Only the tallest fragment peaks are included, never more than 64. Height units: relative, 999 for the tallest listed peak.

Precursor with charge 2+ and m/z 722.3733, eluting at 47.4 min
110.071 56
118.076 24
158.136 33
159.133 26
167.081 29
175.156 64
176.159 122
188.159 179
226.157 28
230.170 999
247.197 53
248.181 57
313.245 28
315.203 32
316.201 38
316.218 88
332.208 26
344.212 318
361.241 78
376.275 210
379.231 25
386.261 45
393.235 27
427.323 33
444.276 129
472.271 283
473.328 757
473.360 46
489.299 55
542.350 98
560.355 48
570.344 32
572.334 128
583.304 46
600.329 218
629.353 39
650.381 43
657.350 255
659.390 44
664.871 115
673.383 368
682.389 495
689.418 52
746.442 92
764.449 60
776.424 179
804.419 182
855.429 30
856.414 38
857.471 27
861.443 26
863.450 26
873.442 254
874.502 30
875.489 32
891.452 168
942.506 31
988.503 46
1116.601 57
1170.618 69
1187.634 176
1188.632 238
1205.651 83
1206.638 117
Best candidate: (tmt)-NQQGFS(ph)PK(tmt), probability 0.99
Modified residues: a TMT 6/10/11-plex tag on the N-terminus, phosphorylation on S6 and a TMT 6/10/11-plex tag on K8
Molecular formula: C55[13C]8H101N14[15N]2O20P
Monoisotopic mass: 1442.7325 Da
Intensity explained: 60%
Backbone bonds with an ion: 7 of 7
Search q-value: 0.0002
Source protein: Kinesin-like protein KIF15 (KIF15, Q9NS87)
Residues the ladder does not order: none
Fragment annotation:
* 230.17 = intact tag
* 316.22 = a1
* 344.21 = b1
* 376.28 = y1
* 444.28 = a2
* 472.27 = b2
* 473.33 = y2
* 542.35 = y3-H3PO4
* 572.33 = a3
* 583.30 = b3-NH3
* 600.33 = b3
* 629.35 = a4
* 657.35 = b4
* 673.38 = prec-H3PO4^2
* 689.42 = y4-H3PO4
* 746.44 = y5-H3PO4
* 776.42 = a5
* 804.42 = b5
* 873.44 = b6-H3PO4
* 874.50 = y6-H3PO4

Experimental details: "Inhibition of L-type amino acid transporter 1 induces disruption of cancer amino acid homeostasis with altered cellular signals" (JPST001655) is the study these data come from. Taxonomy: Homo sapiens. The sample: material: biliary tract cancer cells; strain: KKU-100; time: 30 min; extract: Fe(III)-IMAC phosphopeptide enrichment. Protease: trypsin. Tandem mass spectra were obtained on Q Exactive.